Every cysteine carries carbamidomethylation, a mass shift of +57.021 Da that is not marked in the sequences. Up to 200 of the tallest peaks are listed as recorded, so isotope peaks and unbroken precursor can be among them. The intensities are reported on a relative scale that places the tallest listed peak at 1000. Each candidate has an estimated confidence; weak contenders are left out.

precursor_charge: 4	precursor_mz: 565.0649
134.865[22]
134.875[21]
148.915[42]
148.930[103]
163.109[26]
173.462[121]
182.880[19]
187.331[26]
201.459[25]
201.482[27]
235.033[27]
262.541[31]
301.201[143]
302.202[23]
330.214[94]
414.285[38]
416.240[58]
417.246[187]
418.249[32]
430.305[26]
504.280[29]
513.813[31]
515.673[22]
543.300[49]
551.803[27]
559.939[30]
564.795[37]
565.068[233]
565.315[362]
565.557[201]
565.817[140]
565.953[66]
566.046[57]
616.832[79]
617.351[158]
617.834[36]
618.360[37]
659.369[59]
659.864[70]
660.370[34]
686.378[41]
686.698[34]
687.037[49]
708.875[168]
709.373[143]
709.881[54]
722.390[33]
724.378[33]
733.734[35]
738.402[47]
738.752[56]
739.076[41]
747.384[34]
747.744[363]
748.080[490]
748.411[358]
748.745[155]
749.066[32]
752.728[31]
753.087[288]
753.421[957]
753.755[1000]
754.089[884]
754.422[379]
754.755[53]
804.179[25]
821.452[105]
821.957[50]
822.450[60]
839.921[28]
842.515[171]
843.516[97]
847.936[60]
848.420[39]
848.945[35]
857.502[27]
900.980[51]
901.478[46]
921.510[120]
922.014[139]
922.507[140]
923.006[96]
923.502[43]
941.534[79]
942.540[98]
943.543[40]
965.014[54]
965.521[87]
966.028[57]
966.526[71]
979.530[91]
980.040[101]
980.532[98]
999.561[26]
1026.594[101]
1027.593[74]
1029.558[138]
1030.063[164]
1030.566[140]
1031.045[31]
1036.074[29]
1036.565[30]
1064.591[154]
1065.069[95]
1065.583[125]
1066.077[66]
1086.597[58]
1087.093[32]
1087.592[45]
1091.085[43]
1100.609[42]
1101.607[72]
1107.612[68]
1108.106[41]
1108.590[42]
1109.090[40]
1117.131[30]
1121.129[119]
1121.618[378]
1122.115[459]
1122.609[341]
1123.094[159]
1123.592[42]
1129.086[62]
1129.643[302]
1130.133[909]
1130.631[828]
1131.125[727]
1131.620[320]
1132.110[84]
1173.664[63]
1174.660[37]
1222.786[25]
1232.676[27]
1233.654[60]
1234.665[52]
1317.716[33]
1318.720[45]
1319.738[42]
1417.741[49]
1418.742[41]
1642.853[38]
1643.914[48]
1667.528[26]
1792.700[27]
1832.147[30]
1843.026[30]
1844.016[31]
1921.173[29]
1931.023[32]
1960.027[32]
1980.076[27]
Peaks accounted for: 430.305 = y4, 843.516 = y7, 1101.607 = y10, 301.201 = z3, 414.285 = z4, 941.534 = z8, 543.300 = z10 2+, 1232.676 = z11, 616.832 = z11 2+, 708.875 = z13 2+, 821.452 = z15 2+, 921.510 = z17 2+, 965.014 = z18 2+, 686.378 = z19 3+, 330.214 = c3, 417.246 = c4, 504.280 = c5, 842.515 = c8, 1026.594 = c10, 1173.664 = c11, 1317.716 = c13, 659.369 = c13 2+, 979.530 = c18 2+, 1036.074 = c19 2+, 1064.591 = c20 2+, 942.540 = z8+H, 999.561 = z9+H, 1086.597 = z10+H, 1843.026 = z17+H, 416.240 = c4-H, 565.068 = precursor 4+, 753.087 = precursor 3+, 302.202 = z3 iso1, 418.249 = c4 iso1, 565.315 = precursor 4+ iso1, 659.864 = c13 2+ iso1, 660.370 = c13 2+ iso2, 709.373 = z13 2+ iso1, 709.881 = z13 2+ iso2, 821.957 = z15 2+ iso1, 922.014 = z17 2+ iso1, 943.543 = z8+H iso1, 965.521 = z18 2+ iso1, 966.028 = z18 2+ iso2, 966.526 = z18 2+ iso3, 980.040 = c18 2+ iso1, 1027.593 = c10 iso1, 1087.592 = z10+H iso1, 1174.660 = c11 iso1, 1318.720 = c13 iso1, 1844.016 = z17+H iso1
Best match: AIQSSIKPSPFSGNIYHILGK
Confidence in the match: almost certain, 99%
Runners-up: n/a
PTMs: none
Chemical formula: C104H165N27O29
Precursor mass error: +1.7 ppm
Share of listed intensity explained: 24%
Cleavages seen: 13 of 20
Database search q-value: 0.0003
Protein: Dynein axonemal assembly factor 9 (Dnaaf9, Q7TT23)
Measured neutral mass: 2256.230 Da

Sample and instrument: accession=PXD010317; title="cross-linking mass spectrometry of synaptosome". Organism of origin: Mus musculus. Synaptosomes/microsomes isolated by sucrose-gradient centrifugation, cross-linked with 1 mM DSSO, reduced, alkylated, Lys-C/trypsin digested, SCX fractionated; C18 reversed-phase LC on Orbitrap with CID-MS2-MS3-ETD-MS2 acquisition. The protein sample was treated with trypsin for digestion. MS instrument: LTQ Orbitrap Elite | fragmentation: ETD.